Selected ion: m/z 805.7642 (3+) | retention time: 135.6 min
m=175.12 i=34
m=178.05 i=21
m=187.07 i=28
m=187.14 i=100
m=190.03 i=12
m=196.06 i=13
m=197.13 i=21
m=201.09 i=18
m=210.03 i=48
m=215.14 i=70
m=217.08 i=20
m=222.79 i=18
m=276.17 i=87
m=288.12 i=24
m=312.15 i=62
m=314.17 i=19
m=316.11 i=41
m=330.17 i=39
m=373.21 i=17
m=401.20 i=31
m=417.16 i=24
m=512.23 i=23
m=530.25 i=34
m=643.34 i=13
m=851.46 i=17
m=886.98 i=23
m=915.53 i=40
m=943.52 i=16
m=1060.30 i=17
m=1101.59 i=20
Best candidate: LTDAELASITEQLDLLRQETR - 90%
Mods: none
Elemental formula: C102H175N29O38
Monoisotopic mass: 2414.2653 Da
Error: +2.3 ppm
Explained intensity: 83%
Bonds covered: 9 of 20
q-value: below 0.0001
Taxon: Leishmania tarentolae
Order not fixed by the main ion series: L1-T2, S8-D14, L15-E19
Assignments:
m=175.12 i=34 [y1]
m=178.05 i=21 [?]
m=187.07 i=28 [int. DA]
m=187.14 i=100 [a2]
m=190.03 i=12 [?]
m=196.06 i=13 [?]
m=197.13 i=21 [b2-H2O]
m=201.09 i=18 [int. AE]
m=210.03 i=48 [?]
m=215.14 i=70 [b2]
m=217.08 i=20 [int. TD]
m=222.79 i=18 [?]
m=276.17 i=87 [y2]
m=288.12 i=24 [int. TDA]
m=312.15 i=62 [b3-H2O]
m=314.17 i=19 [int. AEL]
m=316.11 i=41 [int. DAE]
m=330.17 i=39 [b3]
m=373.21 i=17 [?]
m=401.20 i=31 [b4]
m=417.16 i=24 [int. TDAE]
m=512.23 i=23 [b5-H2O]
m=530.25 i=34 [b5]
m=643.34 i=13 [b6]
m=851.46 i=17 [y14++]
m=886.98 i=23 [y15++]
m=915.53 i=40 [y7]
m=943.52 i=16 [y16++]
m=1060.30 i=17 [?]
m=1101.59 i=20 [?]

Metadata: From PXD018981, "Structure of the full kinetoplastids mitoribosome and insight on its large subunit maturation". Species in the dataset: Leishmania tarentolae and Trypanosoma cruzi cruzi. Cryo-EM study of mitoribosomes purified from the kinetoplastid parasites Leishmania tarentolae and Trypanosoma cruzi. Proteomics of the purified mitoribosome samples identifies their protein composition. The two species are analysed separately, without a treatment comparison. Enzyme: trypsin. MS/MS on Q Exactive, fragmentation by HCD.